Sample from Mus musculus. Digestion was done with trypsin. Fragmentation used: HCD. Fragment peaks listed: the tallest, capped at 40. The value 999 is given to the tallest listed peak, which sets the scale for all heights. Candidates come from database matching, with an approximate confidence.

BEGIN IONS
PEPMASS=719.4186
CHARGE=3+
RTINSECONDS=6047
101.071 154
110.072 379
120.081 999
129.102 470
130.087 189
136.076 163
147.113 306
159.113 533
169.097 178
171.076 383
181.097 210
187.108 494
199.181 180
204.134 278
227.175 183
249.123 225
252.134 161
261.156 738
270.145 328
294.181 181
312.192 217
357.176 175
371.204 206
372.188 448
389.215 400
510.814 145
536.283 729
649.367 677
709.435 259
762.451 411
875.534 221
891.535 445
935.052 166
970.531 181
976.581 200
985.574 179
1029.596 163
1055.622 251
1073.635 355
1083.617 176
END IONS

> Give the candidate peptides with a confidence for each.
VSTSPLTRQLPTLILFQGGK
ID confidence: 0.99
Alternative assignments: -

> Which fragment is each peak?
147.113	y1+
204.134	y2+
261.156	y3+
389.215	y4+
536.283	y5+
649.367	y6+
762.451	y7+
875.534	y8+
976.581	y9+
1073.635	y10+
891.535	y16++
935.052	y17++
985.574	y18++
187.108	b2+
970.531	b9+
1083.617	b10+
129.102	y1-H2O+
130.087	y1-NH3+
371.204	y4-H2O+
372.188	y4-NH3+
1055.622	y10-H2O+
169.097	b2-H2O+
270.145	b3-H2O+
357.176	b4-H2O+
159.113	a2+
199.181	LI-CO internal
227.175	LI internal
294.181	PLT-H2O internal
312.192	PLT internal
709.435	PLTRQL internal
101.071	imm. Q
120.081	imm. F

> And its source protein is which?
Thioredoxin-related transmembrane protein 2 (Tmx2, Q9D710), residues 208 to 227.

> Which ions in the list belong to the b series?
b2, b9 and b10.

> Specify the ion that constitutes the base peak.
mz=120.081; ion=imm. F; description=the immonium ion of phenylalanine